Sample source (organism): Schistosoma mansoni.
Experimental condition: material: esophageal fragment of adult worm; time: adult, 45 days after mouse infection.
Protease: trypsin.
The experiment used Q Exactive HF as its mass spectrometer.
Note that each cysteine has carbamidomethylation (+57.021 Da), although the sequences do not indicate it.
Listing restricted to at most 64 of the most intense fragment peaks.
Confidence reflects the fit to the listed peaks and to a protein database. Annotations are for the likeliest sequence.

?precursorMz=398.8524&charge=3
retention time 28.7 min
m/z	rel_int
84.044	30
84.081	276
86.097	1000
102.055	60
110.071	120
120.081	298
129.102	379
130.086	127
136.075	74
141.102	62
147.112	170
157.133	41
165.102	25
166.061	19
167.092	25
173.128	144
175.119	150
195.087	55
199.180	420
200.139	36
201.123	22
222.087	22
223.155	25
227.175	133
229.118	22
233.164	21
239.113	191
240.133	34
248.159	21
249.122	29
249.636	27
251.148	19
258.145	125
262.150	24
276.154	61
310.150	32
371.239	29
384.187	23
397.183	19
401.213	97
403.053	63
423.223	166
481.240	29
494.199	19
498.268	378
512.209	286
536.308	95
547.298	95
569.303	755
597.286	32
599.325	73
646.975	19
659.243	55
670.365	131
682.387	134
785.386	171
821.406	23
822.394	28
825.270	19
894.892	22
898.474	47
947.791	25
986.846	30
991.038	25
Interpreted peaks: [(147.112, "y1"), (276.154, "y2"), (423.223, "y3"), (536.308, "y4"), (239.113, "b2"), (310.150, "b3"), (397.183, "b4"), (512.209, "b5"), (659.243, "b6"), (129.102, "y1-H2O"), (130.086, "y1-NH3"), (258.145, "y2-H2O"), (821.406, "y7-CH4SO"), (494.199, "b5-H2O"), (84.044, "imm(E-H2O)"), (84.081, "imm(K-NH3)"), (86.097, "imm(L/I)"), (102.055, "imm(E)"), (110.071, "imm(H)"), (120.081, "imm(F)")]
Ranked matches:
1) THASDM(+15.99)LFEK (0.99)
Chemical formula: C51H79N13O18S; Mass error: -2.8 ppm; Matched intensity: 49%; Bond coverage: 8 of 9; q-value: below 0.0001